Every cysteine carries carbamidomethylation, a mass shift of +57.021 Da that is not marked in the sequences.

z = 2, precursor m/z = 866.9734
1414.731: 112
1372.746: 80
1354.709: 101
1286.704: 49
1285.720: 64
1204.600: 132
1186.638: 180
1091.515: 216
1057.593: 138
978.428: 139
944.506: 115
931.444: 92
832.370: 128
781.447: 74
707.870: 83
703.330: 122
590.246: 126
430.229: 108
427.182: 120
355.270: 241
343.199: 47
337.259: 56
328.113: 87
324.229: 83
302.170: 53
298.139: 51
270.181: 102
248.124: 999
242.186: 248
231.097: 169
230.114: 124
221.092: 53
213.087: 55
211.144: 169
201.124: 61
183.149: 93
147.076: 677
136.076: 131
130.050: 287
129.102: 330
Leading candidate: LKIPDDVYIEVSLTQ, very high
Modified residues: none; Elemental formula: C79H129N17O26; Theoretical neutral mass: 1731.9295 Da; Precursor error: +1.6 ppm; Cleavages seen: 9 of 14; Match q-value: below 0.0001; Taxon: Nitrososphaera viennensis; Order taken from the database: L1-K2, P4-V7, V11-S12
Explained peaks:
1414.731: 112 none
1372.746: 80 b12
1354.709: 101 none
1286.704: 49 none
1285.720: 64 none
1204.600: 132 none
1186.638: 180 b10
1091.515: 216 none
1057.593: 138 b9
978.428: 139 none
944.506: 115 b8
931.444: 92 none
832.370: 128 none
781.447: 74 b7
707.870: 83 none
703.330: 122 internal PDDVYI
590.246: 126 internal PDDVY
430.229: 108 y4-H2O
427.182: 120 internal PDDV
355.270: 241 b3
343.199: 47 y3-H2O
337.259: 56 b3-H2O
328.113: 87 internal PDD
324.229: 83 none
302.170: 53 internal SLT
298.139: 51 none
270.181: 102 none
248.124: 999 y2
242.186: 248 b2
231.097: 169 y2-NH3
230.114: 124 y2-H2O
221.092: 53 none
213.087: 55 internal PD
211.144: 169 internal IP
201.124: 61 internal SL
183.149: 93 internal IP-CO
147.076: 677 y1
136.076: 131 Imm-Y
130.050: 287 y1-NH3
129.102: 330 none

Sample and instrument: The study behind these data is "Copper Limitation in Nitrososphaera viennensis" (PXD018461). Sample organism: Nitrososphaera viennensis EN76. Sample conditions: strain: EN76; material: cells; treatment: copper limitation (TETA chelator); time: 13 days; extract: TRIzol protein extract. The protein sample was treated with trypsin for digestion. The instrument was Q Exactive Plus. Fragment peaks have been charge-reduced to 1+ wherever their charge could be determined.